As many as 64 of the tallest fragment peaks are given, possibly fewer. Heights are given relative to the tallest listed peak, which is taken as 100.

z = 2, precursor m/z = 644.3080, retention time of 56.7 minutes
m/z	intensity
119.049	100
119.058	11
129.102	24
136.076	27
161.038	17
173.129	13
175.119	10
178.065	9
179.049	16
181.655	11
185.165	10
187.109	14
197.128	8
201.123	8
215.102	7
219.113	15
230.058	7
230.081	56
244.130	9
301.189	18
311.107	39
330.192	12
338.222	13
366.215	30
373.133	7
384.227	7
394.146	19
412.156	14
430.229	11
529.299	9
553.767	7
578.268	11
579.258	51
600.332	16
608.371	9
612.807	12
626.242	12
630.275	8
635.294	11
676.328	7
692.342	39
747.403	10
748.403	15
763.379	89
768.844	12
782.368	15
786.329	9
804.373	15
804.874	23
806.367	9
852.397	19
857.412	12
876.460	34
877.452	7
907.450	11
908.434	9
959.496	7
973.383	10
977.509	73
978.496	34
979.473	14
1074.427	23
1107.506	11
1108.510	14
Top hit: YM(+15.99)TIAIGC(+57.02)TGGK (prob. 0.90)
Modifications: oxidation on M2 and carbamidomethylation on C8
Chemical formula: C54H90N14O18S2
Error: +1.2 ppm
Bond coverage: 5 of 11
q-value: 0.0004
Taxon: Mycobacterium tuberculosis
Observed mass: 1286.601 Da
Order taken from the database: Y1-M2, G7-K12
Peak labels:
- y6+, 579.26
- y7+, 692.34
- y8+, 763.38
- y9+, 876.46
- y10+, 977.51
- b2+, 311.11
- b3+, 412.16
- y1-H2O+, 129.10
- y2-NH3+, 187.11
- y3-NH3+, 244.13
- y10-H2O+, 959.50
- y11-H2O++, 553.77
- b3-H2O+, 394.15
- b5-H2O+, 578.27
- Y immonium, 136.08

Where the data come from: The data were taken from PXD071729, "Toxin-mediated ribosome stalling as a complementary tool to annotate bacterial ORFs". The sample was obtained from Mycobacterium tuberculosis H37Rv. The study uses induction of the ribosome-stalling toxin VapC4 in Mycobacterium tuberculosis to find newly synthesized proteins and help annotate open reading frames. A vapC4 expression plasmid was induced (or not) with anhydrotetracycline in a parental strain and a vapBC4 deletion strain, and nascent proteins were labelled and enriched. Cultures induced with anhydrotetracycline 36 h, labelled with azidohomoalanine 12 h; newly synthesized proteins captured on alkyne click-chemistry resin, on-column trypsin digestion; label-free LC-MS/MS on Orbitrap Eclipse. Digestion was done with trypsin. Instrument: Orbitrap Eclipse.